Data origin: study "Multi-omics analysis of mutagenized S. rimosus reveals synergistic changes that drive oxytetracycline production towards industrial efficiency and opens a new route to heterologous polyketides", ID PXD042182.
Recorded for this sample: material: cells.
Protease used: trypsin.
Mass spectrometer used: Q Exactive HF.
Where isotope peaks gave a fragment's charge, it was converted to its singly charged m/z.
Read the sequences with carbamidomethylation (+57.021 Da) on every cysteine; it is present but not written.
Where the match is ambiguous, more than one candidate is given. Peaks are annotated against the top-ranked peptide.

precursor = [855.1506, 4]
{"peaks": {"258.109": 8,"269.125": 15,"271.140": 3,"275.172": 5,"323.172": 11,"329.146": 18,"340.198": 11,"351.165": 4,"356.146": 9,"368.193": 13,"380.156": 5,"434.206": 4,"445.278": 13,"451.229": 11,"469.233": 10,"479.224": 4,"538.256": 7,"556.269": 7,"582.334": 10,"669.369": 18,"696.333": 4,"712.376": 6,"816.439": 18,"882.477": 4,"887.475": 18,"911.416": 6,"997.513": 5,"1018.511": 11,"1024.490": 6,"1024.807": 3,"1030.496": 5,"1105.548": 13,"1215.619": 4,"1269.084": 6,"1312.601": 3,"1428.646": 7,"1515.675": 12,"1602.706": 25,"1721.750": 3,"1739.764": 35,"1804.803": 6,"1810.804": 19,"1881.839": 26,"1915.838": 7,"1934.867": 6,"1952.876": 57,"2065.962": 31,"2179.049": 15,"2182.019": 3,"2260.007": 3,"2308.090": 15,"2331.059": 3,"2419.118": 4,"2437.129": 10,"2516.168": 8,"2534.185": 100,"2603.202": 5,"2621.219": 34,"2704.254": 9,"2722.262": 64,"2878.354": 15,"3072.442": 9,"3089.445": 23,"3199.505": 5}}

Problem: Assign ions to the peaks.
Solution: {"y3+": 275.172, "y5+": 445.278, "y6+": 582.334, "y7+": 669.369, "y8+": 816.439, "y9+": 887.475, "y10+": 1018.511, "y11+": 1105.548, "y13+": 1428.646, "y14+": 1515.675, "y15+": 1602.706, "y16+": 1739.764, "y17+": 1810.804, "y18+": 1881.839, "y19+": 1952.876, "y20+": 2065.962, "y21+": 2179.049, "y22+": 2308.090, "y23+": 2437.129, "y24+": 2534.185, "y25+": 2621.219, "y26+": 2722.262, "y28+": 2878.354, "y30+": 3089.445, "y30+++": 1030.496, "b3+": 329.146, "b7+": 696.333, "y16-H2O+": 1721.750, "y19-H2O+": 1934.867, "y23-H2O+": 2419.118, "y24-H2O+": 2516.168, "y25-H2O+": 2603.202, "y26-H2O+": 2704.254, "y30-NH3+": 3072.442, "y31-H2O+": 3199.505, "internal-EQ": 258.109, "internal-PNG": 269.125, "internal-NGV": 271.140, "internal-PEE": 356.146, "internal-PNGV": 368.193, "internal-PEEL": 469.233}

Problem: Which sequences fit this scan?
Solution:
  AEQPNGVTSPEELIAAAHSSCYSMAFSHGLAGK | confident

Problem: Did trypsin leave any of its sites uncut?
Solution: Count: 0.